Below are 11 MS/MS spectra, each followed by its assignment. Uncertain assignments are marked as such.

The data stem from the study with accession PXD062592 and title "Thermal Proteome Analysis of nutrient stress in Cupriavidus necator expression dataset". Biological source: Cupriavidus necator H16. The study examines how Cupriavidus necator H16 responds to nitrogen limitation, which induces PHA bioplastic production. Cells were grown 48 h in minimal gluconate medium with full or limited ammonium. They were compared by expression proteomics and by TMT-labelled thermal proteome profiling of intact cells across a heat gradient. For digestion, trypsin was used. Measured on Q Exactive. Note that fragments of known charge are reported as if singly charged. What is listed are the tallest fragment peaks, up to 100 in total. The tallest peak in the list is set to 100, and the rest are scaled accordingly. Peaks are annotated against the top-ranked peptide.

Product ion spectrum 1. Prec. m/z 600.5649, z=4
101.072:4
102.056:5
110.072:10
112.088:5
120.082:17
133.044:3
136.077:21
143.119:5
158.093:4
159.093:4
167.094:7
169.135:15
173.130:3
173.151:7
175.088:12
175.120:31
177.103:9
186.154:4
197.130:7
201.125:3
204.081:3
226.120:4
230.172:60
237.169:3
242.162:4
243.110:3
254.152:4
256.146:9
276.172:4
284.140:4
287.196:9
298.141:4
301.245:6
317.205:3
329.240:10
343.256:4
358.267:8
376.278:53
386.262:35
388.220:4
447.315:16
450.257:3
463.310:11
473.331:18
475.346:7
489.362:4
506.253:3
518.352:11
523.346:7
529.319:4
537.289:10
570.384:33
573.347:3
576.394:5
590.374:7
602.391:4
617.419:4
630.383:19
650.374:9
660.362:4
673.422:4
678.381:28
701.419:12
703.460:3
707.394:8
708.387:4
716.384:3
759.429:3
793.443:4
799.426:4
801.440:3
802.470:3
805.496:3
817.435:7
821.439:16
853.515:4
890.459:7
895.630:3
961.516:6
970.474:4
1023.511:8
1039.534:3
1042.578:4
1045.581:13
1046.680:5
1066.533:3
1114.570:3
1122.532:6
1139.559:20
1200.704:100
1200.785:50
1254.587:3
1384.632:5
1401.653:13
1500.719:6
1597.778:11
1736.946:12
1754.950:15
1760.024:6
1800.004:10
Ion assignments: 102.056 E immonium, 110.072 H immonium, 112.088 R-NH3 immonium, 120.082 F immonium, 158.093 y1-NH3, 175.120 y1, 230.172 cleaved tag, 287.196 b1, 358.267 a2, 386.262 b2, 506.253 y7++, 573.347 y4, 602.391 a4, 630.383 b4, 673.422 a5, 701.419 b5, 802.470 b6, 1122.532 y9-NH3, 1139.559 y9, 1254.587 y10, 1384.632 y11-NH3, 1401.653 y11, 1500.719 y12, 1597.778 y13
Best hit: [TMT6plex]-GVPFATPVFDGAH[Carbamidomethyl]EDEIRR (0.70)

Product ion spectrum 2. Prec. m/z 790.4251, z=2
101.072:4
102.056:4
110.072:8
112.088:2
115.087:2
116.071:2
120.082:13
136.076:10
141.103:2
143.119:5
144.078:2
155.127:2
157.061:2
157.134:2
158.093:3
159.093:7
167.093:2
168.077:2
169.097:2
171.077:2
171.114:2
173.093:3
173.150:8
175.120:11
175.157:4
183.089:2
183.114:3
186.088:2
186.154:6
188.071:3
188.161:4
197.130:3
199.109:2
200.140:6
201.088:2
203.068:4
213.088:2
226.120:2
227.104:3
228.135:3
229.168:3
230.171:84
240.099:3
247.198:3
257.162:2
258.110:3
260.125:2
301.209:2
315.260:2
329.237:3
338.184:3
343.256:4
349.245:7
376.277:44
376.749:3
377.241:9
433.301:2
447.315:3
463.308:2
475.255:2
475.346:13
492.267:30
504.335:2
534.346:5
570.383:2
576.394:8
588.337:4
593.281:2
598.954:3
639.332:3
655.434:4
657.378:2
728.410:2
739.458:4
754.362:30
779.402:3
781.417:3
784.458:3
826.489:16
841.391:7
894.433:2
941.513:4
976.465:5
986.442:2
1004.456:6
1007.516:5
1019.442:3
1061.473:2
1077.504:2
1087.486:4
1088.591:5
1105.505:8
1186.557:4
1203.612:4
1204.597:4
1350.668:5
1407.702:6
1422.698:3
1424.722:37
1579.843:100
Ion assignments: 120.082 F immonium, 136.076 Y immonium, 230.171 cleaved tag, 349.245 a1, 376.277 y1, 377.241 b1, 475.346 y2, 492.267 b2, 576.394 y3, 639.332 b3, 739.458 y4, 754.362 b4, 781.417 precursor-H2O++, 826.489 y5, 841.391 b5, 941.513 y6, 976.465 a6, 986.442 b6-H2O, 1004.456 b6, 1087.486 b7-H2O, 1088.591 y7, 1105.505 b7, 1186.557 b8-H2O, 1203.612 y8, 1579.843 precursor
Best hit: [TMT6plex]-FDFDSYTVK[TMT6plex] (0.99)
Mods: a TMT 6/10/11-plex tag on the N-terminus and a TMT 6/10/11-plex tag on K9
Calculated mass: 1578.8336 Da
Share of listed intensity explained: 61%
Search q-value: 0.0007
Organism: Cupriavidus necator
Cleavage: one end was not made by the enzyme
Stretches of unproven order: none

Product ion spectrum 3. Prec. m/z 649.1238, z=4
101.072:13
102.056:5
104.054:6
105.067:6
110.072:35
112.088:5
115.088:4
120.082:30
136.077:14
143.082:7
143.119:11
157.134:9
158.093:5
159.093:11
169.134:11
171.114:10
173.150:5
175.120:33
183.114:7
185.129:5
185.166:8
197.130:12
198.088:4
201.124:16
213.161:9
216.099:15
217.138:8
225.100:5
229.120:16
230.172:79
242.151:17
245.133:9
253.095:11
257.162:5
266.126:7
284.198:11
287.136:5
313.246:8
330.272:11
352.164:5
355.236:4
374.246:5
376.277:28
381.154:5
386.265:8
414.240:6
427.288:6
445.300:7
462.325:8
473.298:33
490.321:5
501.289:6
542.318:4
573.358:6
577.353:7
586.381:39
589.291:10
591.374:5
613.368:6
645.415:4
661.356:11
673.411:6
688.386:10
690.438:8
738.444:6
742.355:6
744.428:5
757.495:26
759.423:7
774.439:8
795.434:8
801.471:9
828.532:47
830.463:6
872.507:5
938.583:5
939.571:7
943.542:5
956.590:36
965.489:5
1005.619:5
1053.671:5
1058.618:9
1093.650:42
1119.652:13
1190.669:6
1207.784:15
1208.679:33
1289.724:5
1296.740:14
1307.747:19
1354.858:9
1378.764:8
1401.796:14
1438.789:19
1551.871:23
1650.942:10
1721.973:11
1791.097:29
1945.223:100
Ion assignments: 101.072 Q immonium, 104.054 M immonium, 110.072 H immonium, 112.088 R-NH3 immonium, 158.093 y1-NH3, 175.120 y1, 201.124 a2, 229.120 b2, 230.172 cleaved tag, 242.151 internal-AAV, 257.162 y2-NH3, 284.198 internal-AVL, 287.136 internal-SQA, 352.164 internal-VDH, 355.236 internal-AAVL, 381.154 internal-DHQ, 573.358 internal-K[TMT6plex]SQ, 586.381 b3, 645.415 a4, 673.411 b4, 688.386 internal-DK[TMT6plex]SQ, 757.495 y7, 801.471 b5, 828.532 y8, 872.507 b6, 938.583 y9-H2O, 939.571 y9-NH3, 943.542 b7, 956.590 y9, 1093.650 y10, 1190.669 y11-H2O, 1208.679 y11, 1307.747 y12, 1438.789 y13, 1551.871 y14, 1650.942 y15, 1721.973 y16
Best hit: LDK[TMT6plex]SQAAVLMVDHQAGLLSLVR (0.99)
Mods: a TMT 6/10/11-plex tag on K3
Calculated mass: 2592.4624 Da
Share of listed intensity explained: 48%
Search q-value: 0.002
Stretches of unproven order: L1-D2, G16-V21

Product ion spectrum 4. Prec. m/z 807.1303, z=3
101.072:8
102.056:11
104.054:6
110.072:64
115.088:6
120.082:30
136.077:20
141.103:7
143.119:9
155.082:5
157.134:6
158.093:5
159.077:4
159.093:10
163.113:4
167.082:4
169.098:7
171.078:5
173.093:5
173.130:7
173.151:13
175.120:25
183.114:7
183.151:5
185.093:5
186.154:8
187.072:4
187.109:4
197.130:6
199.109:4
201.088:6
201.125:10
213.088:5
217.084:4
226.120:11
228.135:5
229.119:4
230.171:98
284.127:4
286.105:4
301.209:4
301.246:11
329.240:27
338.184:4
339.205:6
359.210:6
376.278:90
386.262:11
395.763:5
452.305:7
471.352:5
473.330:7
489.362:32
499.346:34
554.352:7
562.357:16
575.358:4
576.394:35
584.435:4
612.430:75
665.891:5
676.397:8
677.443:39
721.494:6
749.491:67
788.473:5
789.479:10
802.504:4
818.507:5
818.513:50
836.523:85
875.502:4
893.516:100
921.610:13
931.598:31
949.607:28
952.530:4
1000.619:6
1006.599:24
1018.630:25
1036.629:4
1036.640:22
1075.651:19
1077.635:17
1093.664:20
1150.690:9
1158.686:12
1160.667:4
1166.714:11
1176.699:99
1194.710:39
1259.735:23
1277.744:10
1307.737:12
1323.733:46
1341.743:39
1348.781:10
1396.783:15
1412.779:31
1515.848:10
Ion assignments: 102.056 E immonium, 104.054 M immonium, 110.072 H immonium, 159.077 internal-GT, 173.130 internal-SL-CO, 183.114 internal-SL-H2O, 201.125 internal-SL, 217.084 internal-SE, 230.171 cleaved tag, 301.246 a1, 329.240 b1, 338.184 internal-LHS, 376.278 y1, 386.262 b2, 471.352 a3, 489.362 y2, 499.346 b3, 576.394 y3, 584.435 a4, 612.430 b4, 677.443 y4, 721.494 a5, 749.491 b5, 788.473 y5-H2O, 789.479 y5-H2O isotope, 818.507 b6-H2O, 836.523 b6, 875.502 y6-H2O, 893.516 y6, 921.610 a7, 931.598 b7-H2O, 949.607 b7, 1006.599 y7, 1018.630 b8-H2O, 1036.640 b8, 1075.651 b9-H2O, 1077.635 y8, 1093.664 b9, 1166.714 a10, 1176.699 b10-H2O, 1194.710 b10, 1277.744 b11-CH4SO, 1323.733 b11-H2O, 1341.743 b11, 1348.781 b12-CH4SO, 1412.779 b12
Best hit: [TMT6plex]-VGILHSLSGTM[Oxidation]AISETSLK[TMT6plex] at M+1 (0.99)
Mods: a TMT 6/10/11-plex tag on the N-terminus, oxidation on M11 and a TMT 6/10/11-plex tag on K19
Calculated mass: 2417.3605 Da
Share of listed intensity explained: 74%
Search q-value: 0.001
Stretches of unproven order: S14-E15

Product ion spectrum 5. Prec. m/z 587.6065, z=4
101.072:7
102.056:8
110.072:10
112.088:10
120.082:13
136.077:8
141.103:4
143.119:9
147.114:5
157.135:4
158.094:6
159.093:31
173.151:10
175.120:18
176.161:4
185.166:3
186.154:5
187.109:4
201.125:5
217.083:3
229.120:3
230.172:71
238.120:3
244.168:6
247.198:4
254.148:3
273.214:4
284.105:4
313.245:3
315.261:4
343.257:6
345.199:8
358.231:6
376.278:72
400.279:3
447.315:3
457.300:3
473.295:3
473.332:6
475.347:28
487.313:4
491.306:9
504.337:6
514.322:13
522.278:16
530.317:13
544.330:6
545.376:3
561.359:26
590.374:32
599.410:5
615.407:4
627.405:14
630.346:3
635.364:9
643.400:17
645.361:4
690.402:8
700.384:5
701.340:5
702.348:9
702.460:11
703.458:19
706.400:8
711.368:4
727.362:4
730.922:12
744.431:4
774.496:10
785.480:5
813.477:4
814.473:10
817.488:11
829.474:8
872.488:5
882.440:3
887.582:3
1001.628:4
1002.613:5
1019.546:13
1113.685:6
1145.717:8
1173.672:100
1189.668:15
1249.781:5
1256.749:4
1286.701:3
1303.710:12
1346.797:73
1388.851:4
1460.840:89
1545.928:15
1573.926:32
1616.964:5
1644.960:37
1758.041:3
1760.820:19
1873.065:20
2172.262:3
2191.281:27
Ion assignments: 201.125 internal-LD-CO, 229.120 internal-LD, 230.172 cleaved tag, 376.278 y1, 473.295 internal-DK[TMT6plex], 475.347 y2, 530.317 internal-DK[TMT6plex]G, 590.374 y3, 702.460 b2, 703.458 y4, 730.922 b7++, 774.496 y5, 814.473 b9-NH3++, 817.488 b3, 872.488 y12-NH3++, 887.582 y6, 1001.628 y7, 1173.672 y9, 1346.797 b6, 1460.840 b7, 1545.928 a8, 1573.926 b8, 1616.964 a9, 1644.960 b9, 1758.041 b10, 1873.065 b11
Best hit: [TMT6plex]-K[TMT6plex]DDK[TMT6plex]GN[Deamidated]NIALDVK[TMT6plex] (0.80); [TMT6plex]-K[TMT6plex]DDK[TMT6plex]GNN[Deamidated]IALDVK[TMT6plex] (0.20)
Organism: Cupriavidus necator

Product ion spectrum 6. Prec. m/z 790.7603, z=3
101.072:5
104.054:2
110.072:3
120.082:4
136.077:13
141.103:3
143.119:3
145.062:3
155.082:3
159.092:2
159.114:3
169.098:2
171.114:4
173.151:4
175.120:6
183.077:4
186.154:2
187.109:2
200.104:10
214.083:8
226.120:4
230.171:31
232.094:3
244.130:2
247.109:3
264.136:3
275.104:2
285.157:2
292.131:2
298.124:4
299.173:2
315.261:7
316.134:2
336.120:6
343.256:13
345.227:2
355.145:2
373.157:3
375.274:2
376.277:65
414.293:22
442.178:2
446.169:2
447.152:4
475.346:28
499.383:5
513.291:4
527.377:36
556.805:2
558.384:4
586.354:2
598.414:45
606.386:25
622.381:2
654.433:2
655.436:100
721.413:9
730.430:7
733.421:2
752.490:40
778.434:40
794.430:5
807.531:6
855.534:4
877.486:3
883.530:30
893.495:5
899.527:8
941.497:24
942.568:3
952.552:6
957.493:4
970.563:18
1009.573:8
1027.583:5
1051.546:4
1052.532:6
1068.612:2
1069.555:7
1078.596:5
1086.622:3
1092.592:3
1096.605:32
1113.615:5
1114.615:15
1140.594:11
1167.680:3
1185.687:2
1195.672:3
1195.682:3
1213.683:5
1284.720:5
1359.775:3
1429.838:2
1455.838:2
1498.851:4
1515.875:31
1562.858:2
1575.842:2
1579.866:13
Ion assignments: 101.072 Q immonium, 104.054 M immonium, 136.077 Y immonium, 143.119 internal-VA-CO, 145.062 internal-SG, 155.082 internal-GP, 159.114 internal-SV-CO, 169.098 internal-SV-H2O, 171.114 internal-VA, 187.109 internal-SV, 200.104 internal-AQ, 214.083 internal-SGS-H2O, 226.120 internal-AGP, 230.171 cleaved tag, 232.094 internal-SGS, 244.130 internal-GSV, 264.136 internal-QY-CO, 292.131 internal-QY, 298.124 internal-PMS-H2O, 299.173 internal-VAQ, 315.261 a1, 316.134 internal-PMS, 336.120 internal-YGD, 343.256 b1, 373.157 internal-GPMS, 376.277 y1, 414.293 b2, 475.346 y2, 499.383 a3, 527.377 b3, 558.384 y3-CH4SO, 598.414 b4, 622.381 y3, 655.436 b5, 730.430 y5-CH4SO, 752.490 b6, 794.430 y5, 855.534 a7, 883.530 b7, 893.495 y6-CH4SO, 942.568 a8, 952.552 b8-H2O, 957.493 y6, 970.563 b8, 1009.573 b9-H2O, 1027.583 b9, 1086.622 a10, 1092.592 y8-CH4SO, 1096.605 b10-H2O, 1114.615 b10, 1185.687 a11, 1195.672 b11-H2O, 1213.683 b11, 1284.720 b12, 1575.842 b14
Best hit: [TMT6plex]-IAIAGPMSGSVAQYGDM[Oxidation]VK[TMT6plex] at M+1 (0.99)
Mods: a TMT 6/10/11-plex tag on the N-terminus, oxidation on M17 and a TMT 6/10/11-plex tag on K19
Calculated mass: 2368.2536 Da
Share of listed intensity explained: 70%
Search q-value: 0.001
Organism: Cupriavidus necator
Stretches of unproven order: G15-D16

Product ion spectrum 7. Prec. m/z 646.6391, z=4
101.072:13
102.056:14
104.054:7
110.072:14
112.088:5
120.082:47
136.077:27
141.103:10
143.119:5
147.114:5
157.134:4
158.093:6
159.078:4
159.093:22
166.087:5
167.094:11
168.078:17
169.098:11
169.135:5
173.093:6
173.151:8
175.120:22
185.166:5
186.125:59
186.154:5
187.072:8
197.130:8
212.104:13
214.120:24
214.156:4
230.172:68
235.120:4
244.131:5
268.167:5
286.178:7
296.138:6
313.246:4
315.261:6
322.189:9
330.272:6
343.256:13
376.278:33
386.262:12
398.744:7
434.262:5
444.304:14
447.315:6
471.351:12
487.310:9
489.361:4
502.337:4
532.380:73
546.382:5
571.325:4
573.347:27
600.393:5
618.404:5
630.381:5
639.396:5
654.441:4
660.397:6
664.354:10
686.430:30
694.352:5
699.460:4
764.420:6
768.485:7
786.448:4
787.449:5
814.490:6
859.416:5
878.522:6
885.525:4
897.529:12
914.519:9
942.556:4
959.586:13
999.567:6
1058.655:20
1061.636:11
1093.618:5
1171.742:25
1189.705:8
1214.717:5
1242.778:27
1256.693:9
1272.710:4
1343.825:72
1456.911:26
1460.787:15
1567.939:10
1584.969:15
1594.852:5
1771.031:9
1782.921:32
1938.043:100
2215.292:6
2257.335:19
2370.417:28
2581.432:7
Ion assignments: 101.072 Q immonium, 102.056 E immonium, 112.088 R-NH3 immonium, 186.125 a2, 214.120 b2, 230.172 cleaved tag, 268.167 internal-ITA-H2O, 286.178 internal-ITA, 376.278 y1, 398.744 b5-NH3++, 532.380 y2, 600.393 internal-LK[TMT6plex]E, 630.381 y3-NH3, 699.460 internal-VLK[TMT6plex]E, 942.556 y6-NH3, 959.586 y6, 999.567 b7, 1058.655 y7, 1171.742 y8, 1242.778 y9, 1343.825 y10, 1456.911 y11, 1567.939 y12-NH3, 1584.969 y12, 1771.031 y14, 2257.335 y16, 2370.417 y17
Best hit: NVLK[TMT6plex]EGEQITALVVNVDRK[TMT6plex] (0.99)
Mods: a TMT 6/10/11-plex tag on K4 and a TMT 6/10/11-plex tag on K19
Calculated mass: 2582.5161 Da
Share of listed intensity explained: 44%
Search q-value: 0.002
Organism: Cupriavidus necator
Stretches of unproven order: N1-V2, K4-E5, G6-E7, V14-D17

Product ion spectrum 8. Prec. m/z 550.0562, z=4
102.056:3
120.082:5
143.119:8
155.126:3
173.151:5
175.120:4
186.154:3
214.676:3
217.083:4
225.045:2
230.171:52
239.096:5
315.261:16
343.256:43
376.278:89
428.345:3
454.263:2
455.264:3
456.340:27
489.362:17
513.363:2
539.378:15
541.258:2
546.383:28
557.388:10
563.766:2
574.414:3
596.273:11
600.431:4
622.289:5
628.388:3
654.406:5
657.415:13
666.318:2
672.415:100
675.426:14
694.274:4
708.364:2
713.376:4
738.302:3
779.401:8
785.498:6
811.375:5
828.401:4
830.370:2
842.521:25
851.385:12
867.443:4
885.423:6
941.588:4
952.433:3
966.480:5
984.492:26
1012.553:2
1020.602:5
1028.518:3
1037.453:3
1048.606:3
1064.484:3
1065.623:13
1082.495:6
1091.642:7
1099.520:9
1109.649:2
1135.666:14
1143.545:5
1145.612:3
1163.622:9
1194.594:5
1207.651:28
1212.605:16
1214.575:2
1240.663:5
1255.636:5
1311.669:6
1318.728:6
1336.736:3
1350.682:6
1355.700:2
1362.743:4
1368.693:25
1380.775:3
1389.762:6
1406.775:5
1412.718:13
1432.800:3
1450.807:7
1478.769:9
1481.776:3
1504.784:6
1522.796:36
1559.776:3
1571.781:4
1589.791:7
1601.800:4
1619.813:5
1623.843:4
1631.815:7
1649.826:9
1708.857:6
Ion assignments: 102.056 E immonium, 217.083 internal-TD, 230.171 cleaved tag, 315.261 a1, 343.256 b1, 376.278 y1, 428.345 a2, 456.340 b2, 489.362 y2, 539.378 b3-H2O, 546.383 y3, 557.388 b3, 563.766 y8-NH3++, 654.406 b4-H2O, 657.415 y4-H2O, 672.415 b4, 675.426 y4, 785.498 b5, 811.375 y5-NH3, 828.401 y5, 842.521 b6, 941.588 b7, 1028.518 y7, 1143.545 y8, 1355.700 y10, 1412.718 y11, 1504.784 b12-H2O, 1522.796 b12, 1708.857 b14
Best hit: [TMT6plex]-IITDLGVIDVTDEGLK[TMT6plex] with a calcium ion in place of two protons (+37.947 Da); the site is not settled (0.90)
Organism: Cupriavidus necator

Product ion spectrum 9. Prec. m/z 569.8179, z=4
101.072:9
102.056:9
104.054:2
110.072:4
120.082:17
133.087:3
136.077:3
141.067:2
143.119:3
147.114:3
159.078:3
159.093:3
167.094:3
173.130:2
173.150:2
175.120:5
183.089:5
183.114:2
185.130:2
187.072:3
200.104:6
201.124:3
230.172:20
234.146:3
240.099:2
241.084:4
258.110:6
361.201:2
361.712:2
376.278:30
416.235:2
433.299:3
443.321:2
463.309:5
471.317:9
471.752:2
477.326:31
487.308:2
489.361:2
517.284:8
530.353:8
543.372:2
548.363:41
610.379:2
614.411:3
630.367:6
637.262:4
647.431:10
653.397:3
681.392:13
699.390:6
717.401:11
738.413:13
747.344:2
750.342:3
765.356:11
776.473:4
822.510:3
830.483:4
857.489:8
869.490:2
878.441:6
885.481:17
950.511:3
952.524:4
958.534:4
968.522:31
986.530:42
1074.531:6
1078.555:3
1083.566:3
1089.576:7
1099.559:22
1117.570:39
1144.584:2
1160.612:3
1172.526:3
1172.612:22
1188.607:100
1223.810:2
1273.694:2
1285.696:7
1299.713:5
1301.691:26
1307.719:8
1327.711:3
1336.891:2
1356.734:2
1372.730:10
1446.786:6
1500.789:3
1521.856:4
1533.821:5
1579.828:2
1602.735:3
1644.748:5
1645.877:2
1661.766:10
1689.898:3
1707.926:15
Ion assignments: 101.072 Q immonium, 102.056 E immonium, 104.054 M immonium, 110.072 H immonium, 120.082 F immonium, 185.130 internal-AL, 200.104 internal-AQ, 230.172 cleaved tag, 240.099 internal-QE-H2O, 258.110 internal-QE, 361.712 b5++, 376.278 y1, 443.321 a3, 471.317 b3, 477.326 y2, 530.353 y3-H2O, 548.363 y3, 647.431 y4, 776.473 y5, 869.490 b6, 952.524 b7-H2O, 1089.576 a8, 1099.559 b8-H2O, 1117.570 b8, 1160.612 a9, 1188.607 b9, 1273.694 a10, 1301.691 b10, 1372.730 b11, 1500.789 b12
Best hit: [TMT6plex]-AGLH[Carbamidomethyl]GFTM[Oxidation]ALAQEVATK[TMT6plex] (0.75)

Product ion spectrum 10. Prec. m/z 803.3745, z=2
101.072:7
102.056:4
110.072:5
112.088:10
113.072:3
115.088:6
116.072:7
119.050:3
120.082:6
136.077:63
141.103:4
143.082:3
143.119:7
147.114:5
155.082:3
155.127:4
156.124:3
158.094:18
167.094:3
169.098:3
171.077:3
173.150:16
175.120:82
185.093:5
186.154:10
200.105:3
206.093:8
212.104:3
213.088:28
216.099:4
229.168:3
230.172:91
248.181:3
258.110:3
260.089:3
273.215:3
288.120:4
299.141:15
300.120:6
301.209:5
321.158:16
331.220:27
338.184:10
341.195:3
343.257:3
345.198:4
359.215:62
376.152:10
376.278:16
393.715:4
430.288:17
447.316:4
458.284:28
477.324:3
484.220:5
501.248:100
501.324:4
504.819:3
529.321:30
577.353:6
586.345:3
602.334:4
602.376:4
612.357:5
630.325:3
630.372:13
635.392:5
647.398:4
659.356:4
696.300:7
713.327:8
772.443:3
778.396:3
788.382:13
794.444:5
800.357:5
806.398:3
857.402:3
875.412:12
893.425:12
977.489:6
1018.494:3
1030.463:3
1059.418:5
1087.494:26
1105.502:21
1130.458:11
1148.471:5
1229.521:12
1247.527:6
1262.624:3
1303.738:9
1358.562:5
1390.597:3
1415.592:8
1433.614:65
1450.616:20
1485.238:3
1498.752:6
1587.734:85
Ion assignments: nothing assigned
Best hit: no confident match

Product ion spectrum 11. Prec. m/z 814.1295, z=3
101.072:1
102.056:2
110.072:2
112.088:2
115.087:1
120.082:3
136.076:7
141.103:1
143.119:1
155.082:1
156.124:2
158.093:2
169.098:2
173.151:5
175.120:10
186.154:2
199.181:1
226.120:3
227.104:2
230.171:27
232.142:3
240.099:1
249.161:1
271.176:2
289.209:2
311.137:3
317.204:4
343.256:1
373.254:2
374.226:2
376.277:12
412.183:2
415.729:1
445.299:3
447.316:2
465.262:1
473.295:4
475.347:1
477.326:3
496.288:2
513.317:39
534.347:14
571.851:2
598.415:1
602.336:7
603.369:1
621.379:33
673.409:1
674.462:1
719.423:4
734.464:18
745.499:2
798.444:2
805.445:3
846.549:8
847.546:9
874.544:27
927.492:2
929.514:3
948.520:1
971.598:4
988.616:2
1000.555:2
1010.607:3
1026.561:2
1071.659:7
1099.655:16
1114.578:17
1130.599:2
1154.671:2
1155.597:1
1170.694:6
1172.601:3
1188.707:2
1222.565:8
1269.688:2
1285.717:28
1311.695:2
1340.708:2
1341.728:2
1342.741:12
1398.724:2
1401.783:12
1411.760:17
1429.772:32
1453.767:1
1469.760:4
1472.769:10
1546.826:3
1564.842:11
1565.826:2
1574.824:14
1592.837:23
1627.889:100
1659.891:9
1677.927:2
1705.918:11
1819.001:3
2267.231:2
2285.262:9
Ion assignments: 101.072 Q immonium, 102.056 E immonium, 136.076 Y immonium, 226.120 internal-PQ, 227.104 internal-EP, 230.171 cleaved tag, 289.209 a1, 317.204 b1, 373.254 b3++, 376.277 y1, 412.183 internal-PQAD, 477.326 y2, 534.347 y3, 603.369 y4-H2O, 621.379 y4, 674.462 b2, 734.464 y5, 745.499 b3, 846.549 a4, 847.546 y6, 874.544 b4, 971.598 b5, 1010.607 y7, 1071.659 a6, 1099.655 b6, 1154.671 y9, 1170.694 b7, 1269.688 y10, 1285.717 b8, 1342.741 b9, 1401.783 a10, 1411.760 b10-H2O, 1429.772 b10, 1564.842 a11, 1565.826 y13, 1574.824 b11-H2O, 1592.837 b11, 1677.927 a12, 1705.918 b12, 1819.001 b13
Best hit: [TMT6plex]-SK[TMT6plex]AEPQADGSYLISGTK[TMT6plex] at M+1 (0.99)
Mods: a TMT 6/10/11-plex tag on the N-terminus, a TMT 6/10/11-plex tag on K2 and a TMT 6/10/11-plex tag on K17
Calculated mass: 2438.3625 Da
Share of listed intensity explained: 55%
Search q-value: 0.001
Organism: Cupriavidus necator
Stretches of unproven order: none